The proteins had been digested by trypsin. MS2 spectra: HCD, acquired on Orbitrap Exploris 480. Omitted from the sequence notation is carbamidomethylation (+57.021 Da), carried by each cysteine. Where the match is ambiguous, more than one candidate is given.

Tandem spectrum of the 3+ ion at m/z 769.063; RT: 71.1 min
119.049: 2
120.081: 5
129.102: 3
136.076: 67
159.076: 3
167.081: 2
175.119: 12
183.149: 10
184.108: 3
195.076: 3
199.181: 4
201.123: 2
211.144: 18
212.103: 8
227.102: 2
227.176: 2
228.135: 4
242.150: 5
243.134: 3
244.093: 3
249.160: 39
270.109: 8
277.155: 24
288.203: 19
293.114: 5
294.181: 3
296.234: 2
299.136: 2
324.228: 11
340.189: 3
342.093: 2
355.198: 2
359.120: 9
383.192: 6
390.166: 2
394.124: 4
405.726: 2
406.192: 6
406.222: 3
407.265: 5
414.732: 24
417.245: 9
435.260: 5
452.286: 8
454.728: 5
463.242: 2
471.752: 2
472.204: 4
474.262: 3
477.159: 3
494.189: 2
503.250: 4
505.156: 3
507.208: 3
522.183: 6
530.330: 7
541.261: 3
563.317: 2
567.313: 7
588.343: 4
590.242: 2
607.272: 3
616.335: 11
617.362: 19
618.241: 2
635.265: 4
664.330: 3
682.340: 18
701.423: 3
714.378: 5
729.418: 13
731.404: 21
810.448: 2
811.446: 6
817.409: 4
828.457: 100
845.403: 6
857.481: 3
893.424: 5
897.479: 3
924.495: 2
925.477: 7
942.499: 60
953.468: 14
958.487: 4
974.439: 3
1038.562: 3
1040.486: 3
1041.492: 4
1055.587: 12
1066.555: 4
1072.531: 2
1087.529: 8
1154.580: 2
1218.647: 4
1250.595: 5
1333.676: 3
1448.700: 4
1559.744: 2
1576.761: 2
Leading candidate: LYEPLIQDDYINPNSLEIR (very high)
Calculated monoisotopic mass: 2304.1638 Da
Explained intensity: 81%
Bonds covered: 16 of 18
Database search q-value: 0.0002
Neutral mass: 2304.167 Da
Order not fixed by the main ion series: L1-Y2, E3-P4
Interpreted peaks: 136.076 (Y immonium), 175.119 (y1), 183.149 (internal-PL-CO), 184.108 (internal-NP-CO), 199.181 (internal-LI-CO), 201.123 (internal-SL), 211.144 (internal-PL), 212.103 (internal-NP), 227.102 (internal-EP), 227.176 (internal-LI), 228.135 (internal-IN), 242.150 (internal-IQ), 243.134 (internal-LE), 244.093 (internal-QD), 249.160 (a2), 277.155 (b2), 288.203 (y2), 293.114 (internal-YE), 299.136 (internal-PNS), 324.228 (internal-PLI), 340.189 (internal-EPL), 359.120 (internal-QDD), 390.166 (internal-YEP), 394.124 (internal-DDY), 405.726 (y7-H2O++), 406.222 (y7-NH3++), 414.732 (y7++), 417.245 (y3), 452.286 (internal-PLIQ), 463.242 (y8-NH3++), 471.752 (y8++), 472.204 (internal-IQDD), 503.250 (b4), 507.208 (internal-DDYI), 522.183 (internal-QDDY), 530.330 (y4), 541.261 (internal-PNSLE), 567.313 (internal-PLIQD), 588.343 (a5), 616.335 (b5), 617.362 (y5), 682.340 (internal-PLIQDD), 701.423 (a6), 714.378 (y6-NH3), 729.418 (b6), 731.404 (y6), 810.448 (y7-H2O), 828.457 (y7), 857.481 (b7), 924.495 (y8-H2O), 925.477 (y8-NH3), 942.499 (y8), 1038.562 (y9-NH3), 1055.587 (y9), 1087.529 (b9), 1218.647 (y10), 1250.595 (b10), 1333.676 (y11), 1448.700 (y12), 1559.744 (y13-NH3), 1576.761 (y13)